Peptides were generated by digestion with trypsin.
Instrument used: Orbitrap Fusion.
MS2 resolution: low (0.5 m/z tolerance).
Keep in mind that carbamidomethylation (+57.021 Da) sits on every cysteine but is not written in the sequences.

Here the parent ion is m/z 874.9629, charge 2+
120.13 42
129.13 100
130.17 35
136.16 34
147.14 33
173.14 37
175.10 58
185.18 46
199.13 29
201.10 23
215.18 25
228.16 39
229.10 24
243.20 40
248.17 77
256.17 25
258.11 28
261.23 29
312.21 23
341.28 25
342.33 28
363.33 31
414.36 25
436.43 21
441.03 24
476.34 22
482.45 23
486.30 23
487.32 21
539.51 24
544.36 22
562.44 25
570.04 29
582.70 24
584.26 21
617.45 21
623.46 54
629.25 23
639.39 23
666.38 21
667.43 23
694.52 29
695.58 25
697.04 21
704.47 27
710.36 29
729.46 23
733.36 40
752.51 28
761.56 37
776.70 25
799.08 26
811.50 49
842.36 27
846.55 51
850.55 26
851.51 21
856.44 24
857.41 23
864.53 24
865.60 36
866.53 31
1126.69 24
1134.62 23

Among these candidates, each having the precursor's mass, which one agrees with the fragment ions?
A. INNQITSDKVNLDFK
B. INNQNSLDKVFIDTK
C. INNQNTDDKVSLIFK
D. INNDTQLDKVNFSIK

Answer: B, INNQNSLDKVFIDTK.

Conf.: 99%
Fragment annotation: {"Imm-F": 120.13, "y(1)-H2O": 129.13, "y(1)": 147.14, "b(2)": 228.16, "y(2)": 248.17, "b(3)": 342.33, "y(3)": 363.33, "y(4)": 476.34, "b(5)": 584.26, "y(5)": 623.46, "y(6)-H2O or y(12)++": 704.47, "y(13)++": 761.56, "y(7)": 850.55, "b(10)": 1126.69}